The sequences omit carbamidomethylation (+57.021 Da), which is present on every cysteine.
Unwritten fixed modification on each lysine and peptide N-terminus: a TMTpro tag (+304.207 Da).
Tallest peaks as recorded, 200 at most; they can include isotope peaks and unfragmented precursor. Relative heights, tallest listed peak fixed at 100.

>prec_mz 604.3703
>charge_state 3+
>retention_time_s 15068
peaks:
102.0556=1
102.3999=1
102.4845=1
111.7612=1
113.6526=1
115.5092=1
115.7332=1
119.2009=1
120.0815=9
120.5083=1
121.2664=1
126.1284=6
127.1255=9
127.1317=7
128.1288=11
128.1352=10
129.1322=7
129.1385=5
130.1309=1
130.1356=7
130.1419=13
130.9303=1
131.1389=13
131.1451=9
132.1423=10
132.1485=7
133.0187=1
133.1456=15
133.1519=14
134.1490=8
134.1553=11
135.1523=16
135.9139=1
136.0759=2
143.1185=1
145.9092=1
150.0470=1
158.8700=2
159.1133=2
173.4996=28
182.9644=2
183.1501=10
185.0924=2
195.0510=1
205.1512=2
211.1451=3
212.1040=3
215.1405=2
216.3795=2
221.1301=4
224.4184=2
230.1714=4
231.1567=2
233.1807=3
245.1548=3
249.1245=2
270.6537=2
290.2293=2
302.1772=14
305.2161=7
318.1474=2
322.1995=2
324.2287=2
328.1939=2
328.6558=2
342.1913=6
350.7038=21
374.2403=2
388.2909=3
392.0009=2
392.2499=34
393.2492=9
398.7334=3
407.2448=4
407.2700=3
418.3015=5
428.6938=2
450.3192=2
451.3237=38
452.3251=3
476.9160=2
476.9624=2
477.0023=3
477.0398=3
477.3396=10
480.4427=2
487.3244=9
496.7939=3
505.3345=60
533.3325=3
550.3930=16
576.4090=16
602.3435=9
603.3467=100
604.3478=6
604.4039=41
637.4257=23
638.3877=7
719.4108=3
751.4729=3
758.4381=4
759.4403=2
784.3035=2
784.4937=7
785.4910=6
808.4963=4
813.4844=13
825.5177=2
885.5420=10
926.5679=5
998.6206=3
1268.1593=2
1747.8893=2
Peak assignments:
mz,ion
451.3237,y1
392.2499,b1
637.4257,y3
135.1523,reporter ion
550.3930,y2
133.1456,reporter ion
133.1519,reporter ion
813.4844,b5
131.1389,reporter ion
130.1419,reporter ion
128.1288,reporter ion
134.1553,reporter ion
885.5420,y5
132.1423,reporter ion
128.1352,reporter ion
131.1451,reporter ion
120.0815,Imm-F
127.1255,reporter ion
393.2492,b1+i
134.1490,reporter ion
784.4937,y4
129.1322,reporter ion
132.1485,reporter ion
305.2161,intact tag
130.1356,reporter ion
127.1317,reporter ion
785.4910,a5
126.1284,reporter ion
129.1385,reporter ion
926.5679,b6
998.6206,y6
452.3251,y1+i
324.2287,internal PLL
130.1309,reporter ion
Sequences that fit:
* SPNPLLTFSVK	99%
Modified residues: only the fixed ones | Chemical formula: C72[13C]14H141N15[15N]4O22 | Bond coverage: 7 of 10 | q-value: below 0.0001 | Protein's organism: Mus musculus | Order not fixed by the main ion series: P2-L5

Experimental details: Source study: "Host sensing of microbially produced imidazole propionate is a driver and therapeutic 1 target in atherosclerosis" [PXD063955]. The sample originates from Mus musculus. Digested with trypsin. Instrument = Orbitrap Fusion; fragmentation = HCD.